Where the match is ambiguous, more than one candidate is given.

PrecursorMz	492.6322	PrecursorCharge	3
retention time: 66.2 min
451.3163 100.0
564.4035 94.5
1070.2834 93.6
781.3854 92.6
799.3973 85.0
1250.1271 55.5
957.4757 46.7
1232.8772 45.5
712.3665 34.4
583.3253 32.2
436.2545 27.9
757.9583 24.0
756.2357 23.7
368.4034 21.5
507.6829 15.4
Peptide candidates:
- [TMTpro]-MFESILK[TMTpro] (confidence 0.99)
Chemical formula: C56[13C]14H116N10[15N]4O17S
Precursor error: +2.2 ppm
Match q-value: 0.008
Protein match: ATP-binding cassette sub-family C member 4 (ABCC4, O15439)
Organism: Homo sapiens
Fragment annotation: b1 436.2545, y1 451.3163, y2 564.4035, b2 583.3253, b3 712.3665, b4-H2O 781.3854, b4 799.3973

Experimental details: Organism: Homo sapiens. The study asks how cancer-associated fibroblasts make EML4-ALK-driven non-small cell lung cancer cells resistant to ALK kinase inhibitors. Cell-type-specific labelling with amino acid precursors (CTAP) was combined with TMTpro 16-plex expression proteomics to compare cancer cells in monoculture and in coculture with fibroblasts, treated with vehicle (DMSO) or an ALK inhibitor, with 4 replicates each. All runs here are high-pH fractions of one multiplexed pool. The sample: run type: fraction series; extract: whole proteome (no phospho-enrichment); tmt channels: vehicle (DMSO) or ALK inhibitor (AL1), monoculture or coculture with fibroblasts, 4 replicates each; fraction: 01. Proteins were cut into peptides with trypsin. MS instrument: Q Exactive.